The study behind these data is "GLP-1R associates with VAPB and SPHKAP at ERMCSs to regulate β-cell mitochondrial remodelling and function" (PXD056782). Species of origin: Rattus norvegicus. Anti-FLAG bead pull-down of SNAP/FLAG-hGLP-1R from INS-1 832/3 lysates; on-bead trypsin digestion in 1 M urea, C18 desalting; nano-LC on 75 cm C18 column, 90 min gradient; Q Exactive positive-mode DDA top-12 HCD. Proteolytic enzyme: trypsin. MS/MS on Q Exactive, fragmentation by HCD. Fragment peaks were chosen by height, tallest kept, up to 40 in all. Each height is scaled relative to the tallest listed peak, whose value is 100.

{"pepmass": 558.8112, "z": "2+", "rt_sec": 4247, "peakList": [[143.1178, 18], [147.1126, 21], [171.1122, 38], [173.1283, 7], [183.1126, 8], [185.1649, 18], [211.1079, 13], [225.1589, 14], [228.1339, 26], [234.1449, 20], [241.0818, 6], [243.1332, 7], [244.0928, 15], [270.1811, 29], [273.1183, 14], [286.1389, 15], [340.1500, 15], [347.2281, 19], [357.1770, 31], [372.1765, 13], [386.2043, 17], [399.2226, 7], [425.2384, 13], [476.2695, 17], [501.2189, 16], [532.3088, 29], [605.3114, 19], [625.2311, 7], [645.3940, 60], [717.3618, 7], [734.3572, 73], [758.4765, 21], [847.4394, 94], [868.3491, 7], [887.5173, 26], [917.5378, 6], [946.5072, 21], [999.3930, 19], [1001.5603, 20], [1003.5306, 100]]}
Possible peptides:
1) IGVLEEELSK | 0.99
Modified residues: none
Precursor mass error: +0.4 ppm
Intensity explained: 55%
Bond coverage: 9 of 9
Neutral mass: 1115.608 Da
Order not shown by the fragments: none
Labelled peaks:
  143.1178 a(2)
  147.1126 y(1)
  171.1122 b(2)
  234.1449 y(2)
  243.1332 int LE
  270.1811 b(3)
  347.2281 y(3)
  372.1765 int LEE
  399.2226 int GVLE
  476.2695 y(4)
  501.2189 int LEEE
  605.3114 y(5)
  734.3572 y(6)
  847.4394 y(7)
  946.5072 y(8)
  1003.5306 y(9)
Probably mixed in: INEILSNALK/2 at m/z 557.83, with b(2) 228.1339, b(3) 357.1770, y(5) 532.3088, y(6) 645.3940, y(7) 758.4765, y(8) 887.5173, y(9) 1001.5603